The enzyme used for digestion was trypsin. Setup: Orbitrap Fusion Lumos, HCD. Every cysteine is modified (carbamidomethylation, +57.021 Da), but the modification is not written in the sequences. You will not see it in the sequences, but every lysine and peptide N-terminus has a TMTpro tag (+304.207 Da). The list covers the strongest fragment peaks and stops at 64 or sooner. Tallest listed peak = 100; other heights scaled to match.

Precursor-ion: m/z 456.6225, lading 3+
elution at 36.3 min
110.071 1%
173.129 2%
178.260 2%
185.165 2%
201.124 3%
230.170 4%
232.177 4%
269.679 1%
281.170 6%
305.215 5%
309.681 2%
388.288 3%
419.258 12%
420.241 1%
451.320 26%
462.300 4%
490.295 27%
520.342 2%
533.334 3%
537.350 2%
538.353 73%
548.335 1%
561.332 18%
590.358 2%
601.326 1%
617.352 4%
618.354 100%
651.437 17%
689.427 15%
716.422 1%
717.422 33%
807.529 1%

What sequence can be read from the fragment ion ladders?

Precursor record: m/z 456.6225 | charge 3+ | neutral mass 1366.846 Da.

The y series is read from the C-terminus and starts from water plus a proton (19.018):
y1 451.320: +432.302 = K(+304.21)
y2 538.353: +87.033 = S
y3 651.437: +113.084 = L/I
y 807.529: +156.092 = a gap that fits R, or G + V (order open)
End of the y ladder to MH+: 560.32 = tentatively Q + Q, after taking off the terminal +304.21

b ladder, read from the N-terminal end, beginning with a proton (1.007):
b1 419.258: +418.251 = N with the terminal +304.21
b2 490.295: +71.037 = A
b3 561.332: +71.037 = A
b4 618.354: +57.022 = G
b5 717.422: +99.068 = V
Difference between MH+ less water and the last b ion: 632.42 = residues not identified by this step

The matching peptide is NAAGVISK; 1366.843 Da is its calculated mass. These steps cannot tell L from I.

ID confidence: very strong, 99%
Peak annotations: 451.320 (y1), 538.353 (y2), 269.679 (y2++), 651.437 (y3), 807.529 (y5), 419.258 (b1), 490.295 (b2), 561.332 (b3), 618.354 (b4), 717.422 (b5), 520.342 (y2-H2O), 601.326 (b4-NH3), 462.300 (a2), 533.334 (a3), 590.358 (a4), 689.427 (a5), 173.129 (int(IS-CO)), 201.124 (int(IS)), 305.215 (whole tag)